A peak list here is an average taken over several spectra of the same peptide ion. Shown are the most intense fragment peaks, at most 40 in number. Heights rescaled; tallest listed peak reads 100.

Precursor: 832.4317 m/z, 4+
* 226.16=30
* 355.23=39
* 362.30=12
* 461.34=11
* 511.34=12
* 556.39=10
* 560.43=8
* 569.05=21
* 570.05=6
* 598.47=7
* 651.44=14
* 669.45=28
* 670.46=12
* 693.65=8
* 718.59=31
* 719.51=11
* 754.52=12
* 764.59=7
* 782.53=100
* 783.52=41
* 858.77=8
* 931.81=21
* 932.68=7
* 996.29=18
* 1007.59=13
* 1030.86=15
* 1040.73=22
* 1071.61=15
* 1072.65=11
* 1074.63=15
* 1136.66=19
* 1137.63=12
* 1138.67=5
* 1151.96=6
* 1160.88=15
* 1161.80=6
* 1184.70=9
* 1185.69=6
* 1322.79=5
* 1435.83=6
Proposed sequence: M(+15.99)IHISALPQEISEEAILNHLSEHGTVVNTK
Estimated probability: 99%
Mods: oxidation on M1
Theoretical neutral mass: 3325.6976 Da
Explained intensity: 71%
Residues whose order the peaks leave open: M1-I4, P8-Q9, E14-L17, N18-H19, S21-T25, N28-K30
Labelled peaks:
mz,ion
362.30,y3
461.34,y4
511.34,b4
560.43,y5
569.05,b10²⁺
598.47,b5
651.44,b6-H2O
669.45,b6
670.46,b6 iso1
693.65,y19³⁺
718.59,y7 or y13²⁺
754.52,a7
764.59,b7-H2O
782.53,b7
783.52,b7 iso1
931.81,y17²⁺
996.29,y18²⁺
1007.59,b9
1071.61,y10
1072.65,y10 iso1
1136.66,b10
1137.63,b10 iso1
1160.88,y21²⁺
1184.70,y11
1185.69,y11 iso1
1435.83,y13

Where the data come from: The sample is from Zea mays. Ions fragmented via HCD. Fragment tolerance: 0.5 m/z.